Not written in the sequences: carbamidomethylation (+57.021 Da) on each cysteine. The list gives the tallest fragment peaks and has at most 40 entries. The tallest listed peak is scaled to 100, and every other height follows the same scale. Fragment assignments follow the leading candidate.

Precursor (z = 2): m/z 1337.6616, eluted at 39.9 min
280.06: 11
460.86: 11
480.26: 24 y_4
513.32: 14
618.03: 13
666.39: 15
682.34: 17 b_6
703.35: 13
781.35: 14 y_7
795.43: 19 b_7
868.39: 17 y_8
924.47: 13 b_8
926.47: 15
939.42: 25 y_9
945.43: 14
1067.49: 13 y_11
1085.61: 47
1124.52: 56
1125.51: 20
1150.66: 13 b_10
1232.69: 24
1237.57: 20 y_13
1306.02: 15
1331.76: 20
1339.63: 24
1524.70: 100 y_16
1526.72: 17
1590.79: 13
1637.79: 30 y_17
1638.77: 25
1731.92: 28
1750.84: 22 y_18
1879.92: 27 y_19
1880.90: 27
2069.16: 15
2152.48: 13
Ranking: {"LEEPVNLELLGETLGGAASGEDTGFR": "90%"}
Modified residues: none
Molecular formula: C115H184N30O43
Theoretical neutral mass: 2673.3134 Da
Precursor mass error: -1.8 ppm
Share of listed intensity explained: 44%
Cleavages seen: 11 of 25
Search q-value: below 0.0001
Organism: Myxococcus xanthus
Neutral mass: 2673.309 Da

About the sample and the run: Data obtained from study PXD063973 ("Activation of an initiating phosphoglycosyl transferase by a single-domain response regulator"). Derived from Myxococcus xanthus DK 1622. Recorded for this sample: strain: DK1622 background; material: cells. Digestion: trypsin. Fragmentation was carried out by HCD, with Orbitrap Exploris 480 as the instrument.